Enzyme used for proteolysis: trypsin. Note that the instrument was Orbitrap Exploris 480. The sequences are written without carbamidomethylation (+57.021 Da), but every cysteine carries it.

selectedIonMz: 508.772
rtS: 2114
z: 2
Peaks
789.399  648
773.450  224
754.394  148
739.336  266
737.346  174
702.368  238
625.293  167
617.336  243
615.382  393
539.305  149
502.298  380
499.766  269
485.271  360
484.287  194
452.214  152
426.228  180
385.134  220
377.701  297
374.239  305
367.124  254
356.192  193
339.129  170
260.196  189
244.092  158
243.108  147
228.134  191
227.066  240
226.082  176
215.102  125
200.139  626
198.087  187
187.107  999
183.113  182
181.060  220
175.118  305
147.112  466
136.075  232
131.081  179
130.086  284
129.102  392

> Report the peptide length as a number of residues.
9 residues long.

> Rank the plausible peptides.
QDGTIQNLK
Estimated confidence: 0.99

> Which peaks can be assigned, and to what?
147.112 is y1 | 615.382 is y5 | 129.102 is y1-H2O | 502.298 is y4 | 485.271 is y4-NH3 | 374.239 is y3 | 130.086 is y1-NH3 | 499.766 is p-H2O 2+ | 739.336 is b7-H2O | 227.066 is b2-NH3 | 773.450 is y7 | 385.134 is b4-NH3 | 484.287 is y4-H2O | 356.192 is IQN internal | 260.196 is y2 | 226.082 is b2-H2O | 625.293 is b6-H2O | 244.092 is b2

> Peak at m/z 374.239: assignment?
Assignment for m/z 374.239: y3, i.e. the last 3 residues (NLK), charge 1+.